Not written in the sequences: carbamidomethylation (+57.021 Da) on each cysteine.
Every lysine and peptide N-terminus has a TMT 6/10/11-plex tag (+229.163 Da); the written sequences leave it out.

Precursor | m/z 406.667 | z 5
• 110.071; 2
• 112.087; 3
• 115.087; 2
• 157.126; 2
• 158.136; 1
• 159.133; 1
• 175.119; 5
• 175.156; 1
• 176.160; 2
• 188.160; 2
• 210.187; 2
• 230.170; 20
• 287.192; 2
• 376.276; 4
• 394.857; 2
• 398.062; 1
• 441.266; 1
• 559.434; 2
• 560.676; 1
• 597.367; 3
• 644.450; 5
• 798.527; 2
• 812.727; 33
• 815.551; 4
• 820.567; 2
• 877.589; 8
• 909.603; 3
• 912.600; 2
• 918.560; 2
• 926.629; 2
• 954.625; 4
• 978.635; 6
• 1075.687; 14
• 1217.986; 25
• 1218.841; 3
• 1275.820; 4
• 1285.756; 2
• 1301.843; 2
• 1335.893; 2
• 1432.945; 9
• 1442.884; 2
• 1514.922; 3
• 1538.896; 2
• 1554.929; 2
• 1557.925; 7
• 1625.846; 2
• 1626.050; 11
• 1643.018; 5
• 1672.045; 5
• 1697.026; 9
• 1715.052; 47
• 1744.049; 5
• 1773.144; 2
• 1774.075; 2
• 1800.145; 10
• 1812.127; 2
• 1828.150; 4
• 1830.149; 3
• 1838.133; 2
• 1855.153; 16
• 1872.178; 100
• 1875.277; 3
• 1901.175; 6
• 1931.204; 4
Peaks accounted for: {"230.170": "whole tag", "1075.687": "y6", "877.589": "y4", "978.635": "y5", "644.450": "b2", "954.625": "b5", "376.276": "y1", "112.087": "R-NH3 immonium", "798.527": "b4", "1442.884": "y10", "559.434": "a1", "926.629": "a5", "820.567": "y3"}
Suggested sequence: KGPGRPTGSKK
Conf.: strong, 90%
PTMs: only the fixed ones
Explained intensity: 16%
Cleavages seen: 8 of 10
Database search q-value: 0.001
Protein's organism: Homo sapiens
Measured neutral mass: 2028.299 Da

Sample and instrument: organism=Homo sapiens. Sample details: strain: SPC2 induced pluripotent stem cell line; material: iPSC-derived alveolar epithelial type 2 cells; time: day 113 of differentiation; medium: CK+DCI medium, 3D Matrigel alveolospheres. Digestion enzyme: trypsin. Mass spectrometer used: Q Exactive HF-X. Processing: isotope clusters collapsed and converted to charge 1; other peaks left as measured.